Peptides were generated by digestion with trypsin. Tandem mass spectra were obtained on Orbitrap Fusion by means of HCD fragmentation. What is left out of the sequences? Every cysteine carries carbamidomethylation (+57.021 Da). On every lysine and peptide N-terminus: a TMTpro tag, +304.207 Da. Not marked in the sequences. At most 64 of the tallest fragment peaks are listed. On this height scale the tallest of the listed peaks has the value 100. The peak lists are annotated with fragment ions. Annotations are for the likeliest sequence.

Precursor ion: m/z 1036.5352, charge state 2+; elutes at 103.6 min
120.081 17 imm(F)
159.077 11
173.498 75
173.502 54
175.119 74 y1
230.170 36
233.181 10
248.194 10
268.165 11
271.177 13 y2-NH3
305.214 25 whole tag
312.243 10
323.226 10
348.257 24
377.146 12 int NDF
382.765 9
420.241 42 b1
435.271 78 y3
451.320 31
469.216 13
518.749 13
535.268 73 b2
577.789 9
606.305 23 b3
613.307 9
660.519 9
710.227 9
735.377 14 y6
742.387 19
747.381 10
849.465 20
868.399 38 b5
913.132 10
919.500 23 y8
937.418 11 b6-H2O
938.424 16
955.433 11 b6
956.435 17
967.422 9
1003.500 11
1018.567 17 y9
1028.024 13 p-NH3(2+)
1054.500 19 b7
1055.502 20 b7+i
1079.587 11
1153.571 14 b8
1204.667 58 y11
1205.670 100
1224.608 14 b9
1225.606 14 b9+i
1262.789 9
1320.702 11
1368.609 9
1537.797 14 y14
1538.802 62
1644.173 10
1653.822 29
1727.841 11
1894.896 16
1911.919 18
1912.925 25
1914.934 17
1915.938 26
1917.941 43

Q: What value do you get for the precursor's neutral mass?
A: Computed: 2071.056 Da. Method: (m/z − 1.00728) × 2.

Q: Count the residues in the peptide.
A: The peptide has 16 residues.

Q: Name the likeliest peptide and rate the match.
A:
- DDAFDSVVALANDFLR: 99%